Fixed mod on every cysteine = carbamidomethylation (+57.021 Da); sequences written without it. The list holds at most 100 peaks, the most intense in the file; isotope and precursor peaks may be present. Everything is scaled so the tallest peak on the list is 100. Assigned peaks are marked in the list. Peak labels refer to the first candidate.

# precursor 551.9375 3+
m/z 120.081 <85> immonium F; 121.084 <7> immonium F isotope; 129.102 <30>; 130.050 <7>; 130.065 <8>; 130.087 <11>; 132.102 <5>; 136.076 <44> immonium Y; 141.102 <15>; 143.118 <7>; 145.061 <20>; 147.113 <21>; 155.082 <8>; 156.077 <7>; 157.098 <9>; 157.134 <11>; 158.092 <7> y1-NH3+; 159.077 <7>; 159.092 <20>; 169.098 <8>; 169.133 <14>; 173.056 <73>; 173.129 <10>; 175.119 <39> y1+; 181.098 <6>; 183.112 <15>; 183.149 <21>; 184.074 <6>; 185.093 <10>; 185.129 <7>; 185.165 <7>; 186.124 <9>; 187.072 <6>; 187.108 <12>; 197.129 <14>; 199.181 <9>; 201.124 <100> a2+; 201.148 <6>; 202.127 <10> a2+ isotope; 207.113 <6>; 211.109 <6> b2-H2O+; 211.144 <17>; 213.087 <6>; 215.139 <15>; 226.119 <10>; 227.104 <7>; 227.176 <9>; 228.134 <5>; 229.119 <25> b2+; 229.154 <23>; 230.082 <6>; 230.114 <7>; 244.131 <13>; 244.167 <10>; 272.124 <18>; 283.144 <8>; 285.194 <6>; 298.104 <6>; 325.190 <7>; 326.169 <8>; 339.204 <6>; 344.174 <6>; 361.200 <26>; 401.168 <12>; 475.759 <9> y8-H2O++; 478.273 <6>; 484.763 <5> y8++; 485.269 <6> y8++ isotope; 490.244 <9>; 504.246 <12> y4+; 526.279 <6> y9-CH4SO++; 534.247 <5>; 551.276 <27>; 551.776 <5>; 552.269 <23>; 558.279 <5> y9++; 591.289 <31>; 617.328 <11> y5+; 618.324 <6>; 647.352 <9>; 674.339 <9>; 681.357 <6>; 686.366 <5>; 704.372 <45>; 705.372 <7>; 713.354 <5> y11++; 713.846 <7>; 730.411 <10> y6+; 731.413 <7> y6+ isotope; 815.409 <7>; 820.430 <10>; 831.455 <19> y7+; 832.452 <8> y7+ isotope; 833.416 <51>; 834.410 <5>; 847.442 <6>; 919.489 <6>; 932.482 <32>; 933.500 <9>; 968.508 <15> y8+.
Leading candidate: DLFYM(ox)HTLLEAER, 99%
Mods: oxidation on M5 | Monoisotopic mass: 1652.7868 Da | Observed mass: 1652.791 Da

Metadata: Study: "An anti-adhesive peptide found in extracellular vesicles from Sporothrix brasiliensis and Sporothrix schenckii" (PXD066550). The sample was sourced from Sporothrix sp. Protease for the digest: trypsin. Data were collected with HCD fragmentation on Orbitrap Exploris 480.